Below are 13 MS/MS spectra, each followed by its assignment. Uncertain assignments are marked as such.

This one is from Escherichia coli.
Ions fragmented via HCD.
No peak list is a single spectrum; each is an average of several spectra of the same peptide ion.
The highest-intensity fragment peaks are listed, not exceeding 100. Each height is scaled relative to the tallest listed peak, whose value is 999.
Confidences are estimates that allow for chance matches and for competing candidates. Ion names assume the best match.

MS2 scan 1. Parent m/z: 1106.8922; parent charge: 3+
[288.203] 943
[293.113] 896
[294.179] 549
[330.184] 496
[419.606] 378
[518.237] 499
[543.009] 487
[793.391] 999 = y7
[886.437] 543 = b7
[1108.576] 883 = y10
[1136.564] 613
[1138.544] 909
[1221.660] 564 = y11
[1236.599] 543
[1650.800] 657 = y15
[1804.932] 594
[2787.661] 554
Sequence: C(cam)VN(deam)LLERPTEGSVLVDGQELTTLSESELTK, 0.60

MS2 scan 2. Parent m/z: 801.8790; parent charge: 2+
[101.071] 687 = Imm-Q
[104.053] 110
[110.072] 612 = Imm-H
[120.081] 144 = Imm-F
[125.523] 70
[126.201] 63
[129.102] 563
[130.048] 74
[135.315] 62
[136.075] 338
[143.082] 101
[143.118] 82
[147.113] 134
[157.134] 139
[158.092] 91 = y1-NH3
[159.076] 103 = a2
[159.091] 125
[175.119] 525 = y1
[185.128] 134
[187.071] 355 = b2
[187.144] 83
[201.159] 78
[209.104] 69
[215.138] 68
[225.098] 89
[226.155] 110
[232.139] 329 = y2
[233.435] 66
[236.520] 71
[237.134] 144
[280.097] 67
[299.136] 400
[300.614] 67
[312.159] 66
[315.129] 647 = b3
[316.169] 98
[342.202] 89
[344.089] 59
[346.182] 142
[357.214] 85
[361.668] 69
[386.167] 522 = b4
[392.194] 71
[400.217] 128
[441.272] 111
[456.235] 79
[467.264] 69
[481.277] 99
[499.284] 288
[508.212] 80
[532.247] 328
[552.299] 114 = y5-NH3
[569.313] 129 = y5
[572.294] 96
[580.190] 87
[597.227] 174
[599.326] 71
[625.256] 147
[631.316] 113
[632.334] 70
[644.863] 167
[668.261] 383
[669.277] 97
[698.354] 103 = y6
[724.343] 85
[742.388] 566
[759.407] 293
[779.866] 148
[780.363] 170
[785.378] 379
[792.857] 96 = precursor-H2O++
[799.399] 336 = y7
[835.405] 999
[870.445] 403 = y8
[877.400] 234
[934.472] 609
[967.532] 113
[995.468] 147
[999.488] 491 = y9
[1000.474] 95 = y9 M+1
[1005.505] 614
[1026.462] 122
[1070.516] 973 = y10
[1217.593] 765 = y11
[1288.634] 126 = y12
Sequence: DAQAFAEATESLHGR, 0.99
Modified residues: none; Elemental formula: C67H103N21O25; Backbone bonds with an ion: 11 of 14; Species: Escherichia coli

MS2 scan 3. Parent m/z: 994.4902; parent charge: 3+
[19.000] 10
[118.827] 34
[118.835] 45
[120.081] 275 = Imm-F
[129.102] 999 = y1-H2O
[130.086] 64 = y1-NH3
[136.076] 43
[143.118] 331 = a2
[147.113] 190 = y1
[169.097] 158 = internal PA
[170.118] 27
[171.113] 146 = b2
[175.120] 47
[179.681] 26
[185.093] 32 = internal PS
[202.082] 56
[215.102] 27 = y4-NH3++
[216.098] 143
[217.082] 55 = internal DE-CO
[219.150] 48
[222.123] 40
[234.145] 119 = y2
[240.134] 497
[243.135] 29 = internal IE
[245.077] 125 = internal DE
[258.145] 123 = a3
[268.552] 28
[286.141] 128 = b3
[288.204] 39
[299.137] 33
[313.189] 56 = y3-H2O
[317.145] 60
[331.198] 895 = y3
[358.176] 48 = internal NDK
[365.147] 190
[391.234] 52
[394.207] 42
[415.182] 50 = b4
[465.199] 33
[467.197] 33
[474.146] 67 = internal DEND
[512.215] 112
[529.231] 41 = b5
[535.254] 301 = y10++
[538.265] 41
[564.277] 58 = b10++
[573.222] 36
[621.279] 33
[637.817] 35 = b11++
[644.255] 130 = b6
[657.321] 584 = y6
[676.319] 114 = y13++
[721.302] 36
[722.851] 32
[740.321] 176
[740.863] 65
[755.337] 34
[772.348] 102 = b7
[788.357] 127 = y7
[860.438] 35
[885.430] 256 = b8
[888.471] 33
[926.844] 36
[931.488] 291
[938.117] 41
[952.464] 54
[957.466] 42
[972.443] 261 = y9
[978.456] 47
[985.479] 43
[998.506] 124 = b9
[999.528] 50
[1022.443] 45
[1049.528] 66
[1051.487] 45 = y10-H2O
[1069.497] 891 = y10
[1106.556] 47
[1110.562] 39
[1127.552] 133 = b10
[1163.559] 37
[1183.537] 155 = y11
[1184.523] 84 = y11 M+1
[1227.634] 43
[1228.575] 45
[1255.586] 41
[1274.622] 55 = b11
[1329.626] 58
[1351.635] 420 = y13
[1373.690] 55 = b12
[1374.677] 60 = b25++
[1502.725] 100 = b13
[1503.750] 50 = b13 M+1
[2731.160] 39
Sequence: AVDENDKIIEFVEKPANPPSMPNDPSK, 0.99
Modified residues: none; Elemental formula: C130H205N33O45S; Backbone bonds with an ion: 21 of 26; Species: Escherichia coli

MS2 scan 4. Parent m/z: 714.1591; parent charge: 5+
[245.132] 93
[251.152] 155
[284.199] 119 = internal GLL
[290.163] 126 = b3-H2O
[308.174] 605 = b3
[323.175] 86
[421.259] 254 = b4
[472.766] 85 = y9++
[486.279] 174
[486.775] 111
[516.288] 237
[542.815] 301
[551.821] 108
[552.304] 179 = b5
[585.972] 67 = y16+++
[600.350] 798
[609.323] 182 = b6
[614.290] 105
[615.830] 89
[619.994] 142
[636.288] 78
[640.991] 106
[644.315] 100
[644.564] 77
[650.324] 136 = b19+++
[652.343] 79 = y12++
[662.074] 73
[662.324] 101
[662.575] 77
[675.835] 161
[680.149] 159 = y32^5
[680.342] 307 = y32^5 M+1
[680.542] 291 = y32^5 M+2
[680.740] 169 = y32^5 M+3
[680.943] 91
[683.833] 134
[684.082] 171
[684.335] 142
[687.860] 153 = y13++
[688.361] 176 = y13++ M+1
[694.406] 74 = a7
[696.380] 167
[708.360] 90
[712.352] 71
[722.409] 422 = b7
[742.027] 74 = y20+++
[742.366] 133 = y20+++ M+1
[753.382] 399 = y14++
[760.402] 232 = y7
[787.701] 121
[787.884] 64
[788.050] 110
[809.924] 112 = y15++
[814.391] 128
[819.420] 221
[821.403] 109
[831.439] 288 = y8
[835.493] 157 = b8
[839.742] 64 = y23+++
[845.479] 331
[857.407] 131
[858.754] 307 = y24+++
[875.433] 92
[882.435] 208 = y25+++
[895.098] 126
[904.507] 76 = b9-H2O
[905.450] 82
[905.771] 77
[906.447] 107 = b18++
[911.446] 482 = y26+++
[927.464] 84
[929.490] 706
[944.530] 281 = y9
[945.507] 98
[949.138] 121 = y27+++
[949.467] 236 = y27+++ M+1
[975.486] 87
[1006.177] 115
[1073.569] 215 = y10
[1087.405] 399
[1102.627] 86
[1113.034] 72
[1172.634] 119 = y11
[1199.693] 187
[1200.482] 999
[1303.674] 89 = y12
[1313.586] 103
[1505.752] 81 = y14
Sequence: AVHIMGLLSAGGVHSHEDHIMAMVELAAERGAEK, 0.99
Modified residues: none; Elemental formula: C152H248N46O47S3; Backbone bonds with an ion: 21 of 33; Species: Escherichia coli

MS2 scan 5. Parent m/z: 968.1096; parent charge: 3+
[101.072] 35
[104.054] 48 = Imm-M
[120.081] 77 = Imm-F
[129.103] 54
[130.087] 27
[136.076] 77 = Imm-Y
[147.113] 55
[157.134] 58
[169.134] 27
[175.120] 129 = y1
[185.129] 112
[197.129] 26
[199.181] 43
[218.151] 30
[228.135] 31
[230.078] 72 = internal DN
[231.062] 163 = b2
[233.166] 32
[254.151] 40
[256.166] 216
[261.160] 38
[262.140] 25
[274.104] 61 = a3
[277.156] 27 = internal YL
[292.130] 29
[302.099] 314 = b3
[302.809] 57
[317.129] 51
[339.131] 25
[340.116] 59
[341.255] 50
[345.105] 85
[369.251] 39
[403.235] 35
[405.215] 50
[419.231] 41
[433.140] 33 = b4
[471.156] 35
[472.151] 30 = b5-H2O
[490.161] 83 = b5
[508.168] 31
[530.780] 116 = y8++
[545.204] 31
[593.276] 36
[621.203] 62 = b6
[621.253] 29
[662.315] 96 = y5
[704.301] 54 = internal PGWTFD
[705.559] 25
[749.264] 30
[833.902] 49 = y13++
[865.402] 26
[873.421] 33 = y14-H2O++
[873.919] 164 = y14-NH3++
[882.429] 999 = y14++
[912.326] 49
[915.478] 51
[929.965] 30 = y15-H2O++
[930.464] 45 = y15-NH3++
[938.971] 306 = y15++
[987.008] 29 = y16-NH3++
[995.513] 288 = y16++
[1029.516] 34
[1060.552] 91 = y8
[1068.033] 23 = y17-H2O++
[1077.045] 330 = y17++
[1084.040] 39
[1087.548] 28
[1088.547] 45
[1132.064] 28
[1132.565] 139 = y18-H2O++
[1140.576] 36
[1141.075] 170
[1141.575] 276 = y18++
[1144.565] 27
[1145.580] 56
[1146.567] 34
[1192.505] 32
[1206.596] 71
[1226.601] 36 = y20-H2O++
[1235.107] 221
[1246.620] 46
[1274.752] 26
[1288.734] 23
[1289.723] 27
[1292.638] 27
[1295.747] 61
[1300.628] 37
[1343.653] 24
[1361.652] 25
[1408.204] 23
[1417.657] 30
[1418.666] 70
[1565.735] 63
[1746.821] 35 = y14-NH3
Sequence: DDAMGMQ(deam)YLIPGWTFDNKRPC(cam)MVR, 0.99
Modified residues: deamidation on Q7 and carbamidomethylation on C21; Elemental formula: C126H192N34O37S4; Backbone bonds with an ion: 13 of 23; Species: Escherichia coli

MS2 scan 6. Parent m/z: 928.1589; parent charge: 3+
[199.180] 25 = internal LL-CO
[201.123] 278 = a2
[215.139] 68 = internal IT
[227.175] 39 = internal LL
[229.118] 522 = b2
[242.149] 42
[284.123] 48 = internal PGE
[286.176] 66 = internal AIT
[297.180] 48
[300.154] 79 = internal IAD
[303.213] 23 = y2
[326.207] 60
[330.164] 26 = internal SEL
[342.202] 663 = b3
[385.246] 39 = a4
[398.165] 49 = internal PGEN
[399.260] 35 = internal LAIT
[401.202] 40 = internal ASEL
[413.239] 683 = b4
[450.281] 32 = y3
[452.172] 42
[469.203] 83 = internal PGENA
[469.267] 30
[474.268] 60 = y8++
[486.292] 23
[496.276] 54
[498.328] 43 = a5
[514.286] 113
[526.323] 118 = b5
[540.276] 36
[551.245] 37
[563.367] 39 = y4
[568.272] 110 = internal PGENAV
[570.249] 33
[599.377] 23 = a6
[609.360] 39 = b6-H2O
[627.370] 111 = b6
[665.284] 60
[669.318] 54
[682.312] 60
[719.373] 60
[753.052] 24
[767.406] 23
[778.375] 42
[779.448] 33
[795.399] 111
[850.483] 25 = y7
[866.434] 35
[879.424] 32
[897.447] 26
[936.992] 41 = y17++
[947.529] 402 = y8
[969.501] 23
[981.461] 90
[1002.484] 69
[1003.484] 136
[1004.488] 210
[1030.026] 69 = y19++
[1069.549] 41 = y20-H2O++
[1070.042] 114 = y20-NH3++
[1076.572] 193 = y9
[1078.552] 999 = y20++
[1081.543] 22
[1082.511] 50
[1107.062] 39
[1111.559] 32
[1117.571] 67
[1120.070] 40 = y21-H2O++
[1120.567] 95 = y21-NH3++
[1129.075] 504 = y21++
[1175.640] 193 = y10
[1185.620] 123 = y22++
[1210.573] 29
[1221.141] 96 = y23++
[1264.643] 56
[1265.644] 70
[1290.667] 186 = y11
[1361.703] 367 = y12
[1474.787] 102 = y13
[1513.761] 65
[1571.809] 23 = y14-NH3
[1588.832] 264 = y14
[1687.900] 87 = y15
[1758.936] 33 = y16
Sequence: DLLAITPGENAVNIADVEPASELFKR, 0.99
Modified residues: none; Elemental formula: C123H200N32O41; Backbone bonds with an ion: 20 of 25; Species: Escherichia coli

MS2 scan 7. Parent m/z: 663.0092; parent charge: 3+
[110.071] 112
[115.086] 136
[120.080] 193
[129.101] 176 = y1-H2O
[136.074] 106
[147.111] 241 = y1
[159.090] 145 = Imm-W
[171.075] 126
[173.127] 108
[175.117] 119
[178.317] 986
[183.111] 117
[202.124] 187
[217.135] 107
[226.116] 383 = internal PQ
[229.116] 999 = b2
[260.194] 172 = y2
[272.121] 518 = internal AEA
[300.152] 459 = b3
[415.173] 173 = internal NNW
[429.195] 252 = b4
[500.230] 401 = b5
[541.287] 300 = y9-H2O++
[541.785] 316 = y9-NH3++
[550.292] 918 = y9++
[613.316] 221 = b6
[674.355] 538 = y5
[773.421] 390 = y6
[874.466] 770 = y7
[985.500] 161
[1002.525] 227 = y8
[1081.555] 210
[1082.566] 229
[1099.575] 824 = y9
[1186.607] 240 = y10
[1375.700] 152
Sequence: DLAEALSTSPQTVNNWIK, 0.99
Modified residues: none; Elemental formula: C87H139N23O30; Backbone bonds with an ion: 13 of 17

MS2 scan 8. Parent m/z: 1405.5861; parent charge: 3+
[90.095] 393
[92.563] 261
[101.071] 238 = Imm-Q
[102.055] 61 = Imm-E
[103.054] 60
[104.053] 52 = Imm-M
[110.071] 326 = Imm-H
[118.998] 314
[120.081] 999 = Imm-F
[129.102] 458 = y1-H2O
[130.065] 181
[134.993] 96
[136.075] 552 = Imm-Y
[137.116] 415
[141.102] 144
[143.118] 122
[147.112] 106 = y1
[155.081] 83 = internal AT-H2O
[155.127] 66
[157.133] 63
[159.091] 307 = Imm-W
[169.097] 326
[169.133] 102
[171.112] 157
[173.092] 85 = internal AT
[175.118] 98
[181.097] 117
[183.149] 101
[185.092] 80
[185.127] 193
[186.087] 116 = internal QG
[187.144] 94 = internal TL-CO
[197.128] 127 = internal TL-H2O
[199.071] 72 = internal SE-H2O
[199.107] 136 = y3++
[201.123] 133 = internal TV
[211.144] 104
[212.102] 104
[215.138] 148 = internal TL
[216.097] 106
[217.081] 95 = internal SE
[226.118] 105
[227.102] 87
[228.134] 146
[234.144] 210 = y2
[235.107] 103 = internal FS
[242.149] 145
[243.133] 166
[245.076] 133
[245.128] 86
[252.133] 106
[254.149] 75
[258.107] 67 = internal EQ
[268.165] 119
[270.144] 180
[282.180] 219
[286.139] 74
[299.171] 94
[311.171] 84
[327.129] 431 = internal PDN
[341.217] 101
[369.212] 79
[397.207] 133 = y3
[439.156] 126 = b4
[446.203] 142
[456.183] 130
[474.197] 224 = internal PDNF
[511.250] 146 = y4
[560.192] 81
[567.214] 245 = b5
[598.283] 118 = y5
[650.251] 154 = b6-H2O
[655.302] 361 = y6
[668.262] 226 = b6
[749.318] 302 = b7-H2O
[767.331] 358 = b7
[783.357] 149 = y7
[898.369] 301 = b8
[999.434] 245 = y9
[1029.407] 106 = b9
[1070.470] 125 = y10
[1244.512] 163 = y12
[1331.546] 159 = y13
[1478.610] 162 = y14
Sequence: DGEHQTVMMGWTGDNGDPDNFFATLFSCAASEQGSNYSK, 0.90
Modified residues: none; Elemental formula: C179H256N48O65S3; Backbone bonds with an ion: 18 of 38; Species: Escherichia coli

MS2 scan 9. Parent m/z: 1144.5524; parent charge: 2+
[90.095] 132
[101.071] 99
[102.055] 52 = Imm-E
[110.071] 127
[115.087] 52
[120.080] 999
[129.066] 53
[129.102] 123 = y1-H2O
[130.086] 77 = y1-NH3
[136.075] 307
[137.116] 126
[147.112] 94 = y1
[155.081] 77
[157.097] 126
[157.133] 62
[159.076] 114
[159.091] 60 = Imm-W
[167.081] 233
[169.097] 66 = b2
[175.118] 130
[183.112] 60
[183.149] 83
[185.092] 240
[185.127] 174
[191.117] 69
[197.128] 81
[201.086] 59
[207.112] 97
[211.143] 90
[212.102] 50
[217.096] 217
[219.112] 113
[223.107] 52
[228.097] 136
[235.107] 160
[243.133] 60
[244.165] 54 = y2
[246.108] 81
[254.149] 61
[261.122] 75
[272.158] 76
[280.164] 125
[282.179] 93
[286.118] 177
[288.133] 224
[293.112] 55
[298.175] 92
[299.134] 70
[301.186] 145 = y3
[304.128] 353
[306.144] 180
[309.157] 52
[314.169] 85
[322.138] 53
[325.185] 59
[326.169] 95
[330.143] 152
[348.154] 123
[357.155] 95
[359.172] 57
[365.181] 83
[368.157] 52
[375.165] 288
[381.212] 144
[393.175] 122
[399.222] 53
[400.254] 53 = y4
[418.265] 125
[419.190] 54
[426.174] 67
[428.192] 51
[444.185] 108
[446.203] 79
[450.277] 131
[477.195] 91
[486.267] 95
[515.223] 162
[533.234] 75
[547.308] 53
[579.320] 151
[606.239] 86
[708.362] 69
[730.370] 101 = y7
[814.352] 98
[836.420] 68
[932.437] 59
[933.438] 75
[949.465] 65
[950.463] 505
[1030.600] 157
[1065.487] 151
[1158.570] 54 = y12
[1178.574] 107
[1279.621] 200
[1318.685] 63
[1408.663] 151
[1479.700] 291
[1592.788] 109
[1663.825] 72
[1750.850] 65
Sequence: APSLTLGC(cam)GSWGGNSISENVGPK, 0.90
Modified residues: carbamidomethylation on C8; Elemental formula: C97H154N28O34S; Backbone bonds with an ion: 7 of 22; Species: Escherichia coli

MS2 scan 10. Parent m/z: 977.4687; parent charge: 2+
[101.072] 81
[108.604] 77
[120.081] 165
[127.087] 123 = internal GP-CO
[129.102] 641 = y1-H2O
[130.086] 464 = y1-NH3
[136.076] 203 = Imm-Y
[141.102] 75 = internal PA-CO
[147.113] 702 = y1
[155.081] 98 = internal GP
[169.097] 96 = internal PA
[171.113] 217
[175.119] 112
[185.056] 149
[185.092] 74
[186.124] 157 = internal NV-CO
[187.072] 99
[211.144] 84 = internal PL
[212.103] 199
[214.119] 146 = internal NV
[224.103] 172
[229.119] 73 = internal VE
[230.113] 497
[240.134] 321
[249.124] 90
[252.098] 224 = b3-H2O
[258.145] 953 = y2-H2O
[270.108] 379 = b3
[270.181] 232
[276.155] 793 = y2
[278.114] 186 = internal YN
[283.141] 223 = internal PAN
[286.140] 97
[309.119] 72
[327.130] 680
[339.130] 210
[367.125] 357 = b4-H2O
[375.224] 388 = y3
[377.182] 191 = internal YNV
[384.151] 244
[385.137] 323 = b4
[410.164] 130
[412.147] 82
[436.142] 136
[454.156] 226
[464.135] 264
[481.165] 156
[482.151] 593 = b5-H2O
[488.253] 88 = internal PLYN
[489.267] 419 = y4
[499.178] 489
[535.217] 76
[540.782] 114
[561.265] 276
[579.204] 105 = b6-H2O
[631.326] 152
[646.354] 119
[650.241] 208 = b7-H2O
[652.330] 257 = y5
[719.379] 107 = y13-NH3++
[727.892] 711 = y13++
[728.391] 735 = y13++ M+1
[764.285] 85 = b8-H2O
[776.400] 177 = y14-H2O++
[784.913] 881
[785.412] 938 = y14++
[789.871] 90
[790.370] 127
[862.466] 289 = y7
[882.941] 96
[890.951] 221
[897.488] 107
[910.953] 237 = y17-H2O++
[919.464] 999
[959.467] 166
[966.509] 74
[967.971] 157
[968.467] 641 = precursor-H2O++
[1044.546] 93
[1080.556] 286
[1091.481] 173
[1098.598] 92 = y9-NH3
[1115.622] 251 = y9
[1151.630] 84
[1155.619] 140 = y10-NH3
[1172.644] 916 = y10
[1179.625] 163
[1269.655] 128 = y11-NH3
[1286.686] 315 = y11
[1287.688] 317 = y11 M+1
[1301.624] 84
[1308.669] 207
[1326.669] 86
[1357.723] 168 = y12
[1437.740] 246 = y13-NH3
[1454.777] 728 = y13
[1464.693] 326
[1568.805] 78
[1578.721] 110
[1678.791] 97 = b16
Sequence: DGPDN(deam)PANGPRPLYNVEK, 0.90; or DGPDNPAN(deam)GPRPLYNVEK, 0.05
Modified residues: deamidation on N5; Elemental formula: C84H128N24O30; Backbone bonds with an ion: 13 of 17; Species: Escherichia coli

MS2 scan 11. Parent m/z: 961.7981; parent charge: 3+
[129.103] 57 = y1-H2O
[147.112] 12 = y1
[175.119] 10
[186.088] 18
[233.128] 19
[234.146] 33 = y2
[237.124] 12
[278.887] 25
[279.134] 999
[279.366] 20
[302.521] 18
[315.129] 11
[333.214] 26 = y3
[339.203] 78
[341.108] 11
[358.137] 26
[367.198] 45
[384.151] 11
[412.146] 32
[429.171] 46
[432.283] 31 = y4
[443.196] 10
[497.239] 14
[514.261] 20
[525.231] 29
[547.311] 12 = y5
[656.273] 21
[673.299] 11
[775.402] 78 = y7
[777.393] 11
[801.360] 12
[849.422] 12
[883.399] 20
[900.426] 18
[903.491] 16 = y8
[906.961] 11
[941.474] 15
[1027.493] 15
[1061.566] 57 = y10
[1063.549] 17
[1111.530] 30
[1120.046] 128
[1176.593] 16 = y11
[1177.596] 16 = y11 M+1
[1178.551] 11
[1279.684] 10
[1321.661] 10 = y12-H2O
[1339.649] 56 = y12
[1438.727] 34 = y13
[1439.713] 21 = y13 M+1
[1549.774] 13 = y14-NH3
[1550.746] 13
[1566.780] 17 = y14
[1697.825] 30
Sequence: C(cam)QLARNAGDAIM(ox)QVYDGTKPMDVVSK, 0.90
Modified residues: carbamidomethylation on C1 and oxidation on M12; Elemental formula: C120H199N35O41S3; Backbone bonds with an ion: 12 of 25; Species: Escherichia coli

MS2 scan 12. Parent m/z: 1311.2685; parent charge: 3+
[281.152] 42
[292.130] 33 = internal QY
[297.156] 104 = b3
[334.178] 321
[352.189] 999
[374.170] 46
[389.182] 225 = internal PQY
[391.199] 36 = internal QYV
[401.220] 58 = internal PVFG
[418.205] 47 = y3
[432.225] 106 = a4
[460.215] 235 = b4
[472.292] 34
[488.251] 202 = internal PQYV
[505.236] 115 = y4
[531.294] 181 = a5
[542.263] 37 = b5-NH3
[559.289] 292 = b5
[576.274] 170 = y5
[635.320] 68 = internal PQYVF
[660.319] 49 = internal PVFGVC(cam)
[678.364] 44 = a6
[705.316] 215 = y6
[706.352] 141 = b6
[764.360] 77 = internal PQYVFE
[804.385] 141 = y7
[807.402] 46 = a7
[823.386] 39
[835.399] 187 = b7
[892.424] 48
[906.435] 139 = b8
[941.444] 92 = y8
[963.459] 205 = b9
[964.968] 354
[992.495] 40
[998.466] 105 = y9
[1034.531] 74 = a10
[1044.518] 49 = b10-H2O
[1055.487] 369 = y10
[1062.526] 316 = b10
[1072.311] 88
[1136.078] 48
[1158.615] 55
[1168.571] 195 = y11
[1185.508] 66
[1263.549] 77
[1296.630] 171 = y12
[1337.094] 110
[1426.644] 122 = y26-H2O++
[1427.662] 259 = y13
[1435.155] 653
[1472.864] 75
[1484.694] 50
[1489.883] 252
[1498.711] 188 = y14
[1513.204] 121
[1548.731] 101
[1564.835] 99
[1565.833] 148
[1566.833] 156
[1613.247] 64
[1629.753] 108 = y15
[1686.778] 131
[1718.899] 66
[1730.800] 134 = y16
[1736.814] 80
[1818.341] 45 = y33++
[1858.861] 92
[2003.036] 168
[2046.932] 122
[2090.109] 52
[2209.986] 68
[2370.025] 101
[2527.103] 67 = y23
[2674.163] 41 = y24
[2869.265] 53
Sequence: APQYVFEAGVPVFGVC(cam)YGMQ(deam)TMAMQLGGHVEASNER, 0.80; or APQ(deam)YVFEAGVPVFGVC(cam)YGMQTMAMQLGGHVEASNER, 0.15
Species: Escherichia coli

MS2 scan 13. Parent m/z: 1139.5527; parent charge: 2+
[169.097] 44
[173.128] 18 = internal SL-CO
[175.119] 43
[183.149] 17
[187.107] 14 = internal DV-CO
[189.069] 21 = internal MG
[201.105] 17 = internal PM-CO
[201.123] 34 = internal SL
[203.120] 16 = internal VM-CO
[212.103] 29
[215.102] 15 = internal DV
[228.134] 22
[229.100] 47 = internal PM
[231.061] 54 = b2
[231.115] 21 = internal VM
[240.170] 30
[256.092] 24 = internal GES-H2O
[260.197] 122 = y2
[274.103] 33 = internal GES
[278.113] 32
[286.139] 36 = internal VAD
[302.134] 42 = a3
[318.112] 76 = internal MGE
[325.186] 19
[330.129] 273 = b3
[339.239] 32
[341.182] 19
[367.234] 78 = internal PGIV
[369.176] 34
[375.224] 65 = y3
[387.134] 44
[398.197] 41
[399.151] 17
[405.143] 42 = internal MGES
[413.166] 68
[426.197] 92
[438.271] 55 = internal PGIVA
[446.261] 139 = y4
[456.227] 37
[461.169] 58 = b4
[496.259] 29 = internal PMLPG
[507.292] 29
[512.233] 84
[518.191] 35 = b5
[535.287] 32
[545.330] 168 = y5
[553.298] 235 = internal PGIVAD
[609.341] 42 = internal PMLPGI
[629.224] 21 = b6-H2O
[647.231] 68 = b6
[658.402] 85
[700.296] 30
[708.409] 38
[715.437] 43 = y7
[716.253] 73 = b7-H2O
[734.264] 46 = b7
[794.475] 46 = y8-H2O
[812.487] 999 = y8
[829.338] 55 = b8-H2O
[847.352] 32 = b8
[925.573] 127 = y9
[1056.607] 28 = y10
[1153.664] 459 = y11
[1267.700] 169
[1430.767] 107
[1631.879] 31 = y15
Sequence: DDVMGESLYN(deam)PMLPGIVADLK, 0.99
Modified residues: deamidation on N10; Elemental formula: C100H160N22O34S2; Backbone bonds with an ion: 16 of 20; Species: Escherichia coli